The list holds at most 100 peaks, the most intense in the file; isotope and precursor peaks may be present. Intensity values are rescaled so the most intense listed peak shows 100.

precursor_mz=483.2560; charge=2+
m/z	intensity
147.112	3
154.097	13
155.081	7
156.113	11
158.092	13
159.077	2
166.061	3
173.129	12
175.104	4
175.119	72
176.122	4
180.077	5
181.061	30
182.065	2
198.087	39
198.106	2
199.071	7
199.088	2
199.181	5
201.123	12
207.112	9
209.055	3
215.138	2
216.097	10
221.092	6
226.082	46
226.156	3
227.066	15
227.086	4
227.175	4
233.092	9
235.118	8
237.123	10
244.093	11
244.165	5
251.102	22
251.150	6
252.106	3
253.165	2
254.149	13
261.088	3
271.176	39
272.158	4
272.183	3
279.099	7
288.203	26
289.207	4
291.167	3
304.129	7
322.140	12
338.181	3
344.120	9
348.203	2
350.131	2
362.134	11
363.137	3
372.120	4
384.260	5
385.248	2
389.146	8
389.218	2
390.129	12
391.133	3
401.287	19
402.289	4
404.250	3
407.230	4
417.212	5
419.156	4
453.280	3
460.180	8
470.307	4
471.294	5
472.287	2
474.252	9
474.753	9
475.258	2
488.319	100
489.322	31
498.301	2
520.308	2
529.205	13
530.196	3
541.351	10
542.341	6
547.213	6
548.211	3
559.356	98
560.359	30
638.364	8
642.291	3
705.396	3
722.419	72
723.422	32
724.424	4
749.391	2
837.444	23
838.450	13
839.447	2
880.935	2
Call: QDYASILR 0.99
Modified residues: none; Theoretical neutral mass: 964.4978 Da; Precursor error: -0.4 ppm; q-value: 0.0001; Protein match: Elongation factor 1-gamma 1 (MMYC01_204766, A0A175W7C5); Measured neutral mass: 964.497 Da
Marked peaks: 175.119 y1, 288.203 y2, 401.287 y3, 488.319 y4, 559.356 y5, 722.419 y6, 837.444 y7, 244.093 b2, 158.092 y1-NH3, 271.176 y2-NH3, 384.260 y3-NH3, 470.307 y4-H2O, 471.294 y4-NH3, 541.351 y5-H2O, 705.396 y6-NH3, 226.082 b2-H2O, 227.066 b2-NH3, 389.146 b3-H2O, 390.129 b3-NH3, 460.180 b4-H2O, 547.213 b5-H2O, 216.097 a2, 474.252 p-H2O 2+, 159.077 AS internal, 173.129 SI-CO internal, 199.181 IL-CO internal, 201.123 SI internal, 227.175 IL internal, 251.102 DY-CO internal, 254.149 ASI-H2O internal, 272.158 ASI internal, 279.099 DY internal, 304.129 YAS-H2O internal, 322.140 YAS internal, 176.122 y1 M+1, 227.086 b2-H2O M+1, 252.106 DY-CO internal M+1, 289.207 y2 M+1, 391.133 b3-NH3 M+1, 402.289 y3 M+1, 474.753 p-H2O 2+ M+1, 475.258 p-H2O 2+ M+2, 489.322 y4 M+1, 548.211 b5-H2O M+1, 560.359 y5 M+1, 723.422 y6 M+1, 724.424 y6 M+2, 838.450 y7 M+1, 839.447 y7 M+2

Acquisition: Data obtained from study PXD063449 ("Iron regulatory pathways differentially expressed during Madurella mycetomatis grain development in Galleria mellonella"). Species of origin: Madurella mycetomatis. Recorded for this sample: strain: MM55; material: mycelia; treatment: iron limitation; time: 7 days; medium: iron-deplete yeast nitrogen base with glucose and glutamine, pH 6.5; extract: SDS lysate, FASP tryptic digest. Enzymatic digestion was performed using trypsin. For these measurements the instrument was Q Exactive and fragmentation was done by HCD.